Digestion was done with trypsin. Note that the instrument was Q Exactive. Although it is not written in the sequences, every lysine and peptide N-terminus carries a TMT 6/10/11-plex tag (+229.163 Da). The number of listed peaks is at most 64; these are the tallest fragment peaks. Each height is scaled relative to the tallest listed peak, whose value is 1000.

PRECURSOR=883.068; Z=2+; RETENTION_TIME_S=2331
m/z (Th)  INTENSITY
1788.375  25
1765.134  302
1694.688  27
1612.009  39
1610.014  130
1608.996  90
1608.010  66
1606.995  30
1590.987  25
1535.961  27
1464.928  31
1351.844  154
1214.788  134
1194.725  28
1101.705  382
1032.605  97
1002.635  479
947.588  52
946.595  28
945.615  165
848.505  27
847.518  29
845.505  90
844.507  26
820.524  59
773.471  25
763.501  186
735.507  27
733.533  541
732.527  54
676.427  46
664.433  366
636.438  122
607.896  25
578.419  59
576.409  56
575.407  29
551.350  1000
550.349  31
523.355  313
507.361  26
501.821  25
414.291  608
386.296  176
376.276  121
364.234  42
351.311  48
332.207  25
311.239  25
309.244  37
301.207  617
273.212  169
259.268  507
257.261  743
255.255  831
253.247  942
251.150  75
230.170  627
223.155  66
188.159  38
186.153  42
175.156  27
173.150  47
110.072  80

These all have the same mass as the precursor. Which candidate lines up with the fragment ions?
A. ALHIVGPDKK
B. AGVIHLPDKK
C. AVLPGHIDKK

Option: A; peptide: ALHIVGPDKK.

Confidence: 99%
Labelled peaks: y1 at 376.28, y2 at 733.53, y4 at 945.62, y5 at 1002.64, y5^2 at 501.82, y6 at 1101.71, y7 at 1214.79, y7^2 at 607.90, y8 at 1351.84, y8^2 at 676.43, y9 at 1464.93, b1 at 301.21, b2 at 414.29, b3 at 551.35, b4 at 664.43, b5 at 763.50, b6 at 820.52, b8 at 1032.61, a1 at 273.21, a2 at 386.30, a3 at 523.36, a4 at 636.44, a5 at 735.51, parent at 1765.13, internal-LH-CO at 223.16, internal-LH at 251.15, internal-LHI at 364.23, Imm-H at 110.07, intact tag at 230.17